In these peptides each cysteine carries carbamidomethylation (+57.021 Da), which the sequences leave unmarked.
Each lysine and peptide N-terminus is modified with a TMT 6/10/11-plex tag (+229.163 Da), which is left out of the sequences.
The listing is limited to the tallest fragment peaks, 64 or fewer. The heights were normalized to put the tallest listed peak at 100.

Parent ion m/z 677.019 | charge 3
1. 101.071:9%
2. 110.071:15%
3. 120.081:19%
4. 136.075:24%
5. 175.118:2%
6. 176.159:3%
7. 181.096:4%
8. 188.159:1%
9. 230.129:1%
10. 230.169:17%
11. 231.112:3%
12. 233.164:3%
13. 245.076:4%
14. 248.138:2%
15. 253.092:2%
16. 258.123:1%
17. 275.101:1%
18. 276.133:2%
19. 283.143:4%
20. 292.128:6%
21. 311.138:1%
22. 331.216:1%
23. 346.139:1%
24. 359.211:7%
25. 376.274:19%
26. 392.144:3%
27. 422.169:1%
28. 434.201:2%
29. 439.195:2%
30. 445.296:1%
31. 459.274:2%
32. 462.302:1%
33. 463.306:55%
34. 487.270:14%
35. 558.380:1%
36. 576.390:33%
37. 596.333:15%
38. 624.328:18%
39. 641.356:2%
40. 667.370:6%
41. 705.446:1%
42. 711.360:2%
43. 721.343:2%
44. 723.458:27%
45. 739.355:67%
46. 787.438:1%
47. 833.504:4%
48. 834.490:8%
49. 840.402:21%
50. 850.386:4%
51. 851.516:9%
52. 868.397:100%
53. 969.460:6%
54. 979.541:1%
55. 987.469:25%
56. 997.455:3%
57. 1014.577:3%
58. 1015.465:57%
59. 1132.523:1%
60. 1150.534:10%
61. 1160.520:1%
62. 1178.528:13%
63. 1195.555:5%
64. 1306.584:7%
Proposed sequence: EQHDEFYQFLSK
How sure: very high, 99%
PTMs: only the fixed ones | Calculated monoisotopic mass: 2028.0358 Da | Share of listed intensity explained: 93% | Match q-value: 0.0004 | Source protein: Heat shock protein 75 kDa, mitochondrial (NEMVEDRAFT_v1g162107, A7RS03) | Protein positions: 238-249 | Measured neutral mass: 2028.035 Da | Stretches of unproven order: none
Peak identities:
1. 101.071:9% imm. Q
2. 110.071:15% imm. H
3. 120.081:19% imm. F
4. 136.075:24% imm. Y
5. 175.118:2% ?
6. 176.159:3% ?
7. 181.096:4% ?
8. 188.159:1% ?
9. 230.129:1% ?
10. 230.169:17% cleaved tag
11. 231.112:3% ?
12. 233.164:3% ?
13. 245.076:4% internal DE
14. 248.138:2% internal QF-28
15. 253.092:2% internal HD
16. 258.123:1% ?
17. 275.101:1% ?
18. 276.133:2% internal QF
19. 283.143:4% internal FY-28
20. 292.128:6% internal YQ
21. 311.138:1% internal FY
22. 331.216:1% a1
23. 346.139:1% ?
24. 359.211:7% b1
25. 376.274:19% y1
26. 392.144:3% internal DEF
27. 422.169:1% ?
28. 434.201:2% ?
29. 439.195:2% internal FYQ
30. 445.296:1% y2-18
31. 459.274:2% a2
32. 462.302:1% ?
33. 463.306:55% y2
34. 487.270:14% b2
35. 558.380:1% y3-18
36. 576.390:33% y3
37. 596.333:15% a3
38. 624.328:18% b3
39. 641.356:2% ?
40. 667.370:6% ?
41. 705.446:1% y4-18
42. 711.360:2% a4
43. 721.343:2% b4-18
44. 723.458:27% y4
45. 739.355:67% b4
46. 787.438:1% ?
47. 833.504:4% y5-18
48. 834.490:8% y5-17
49. 840.402:21% a5
50. 850.386:4% b5-18
51. 851.516:9% y5
52. 868.397:100% b5
53. 969.460:6% ?
54. 979.541:1% ?
55. 987.469:25% a6
56. 997.455:3% b6-18
57. 1014.577:3% y6
58. 1015.465:57% b6
59. 1132.523:1% ?
60. 1150.534:10% a7
61. 1160.520:1% b7-18
62. 1178.528:13% b7
63. 1195.555:5% ?
64. 1306.584:7% b8

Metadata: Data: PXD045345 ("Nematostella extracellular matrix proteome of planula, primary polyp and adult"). Origin (species): Nematostella vectensis. The sample: material: decellularized mesoglea (extracellular matrix). The digestion used trypsin. Which instrument? Q Exactive.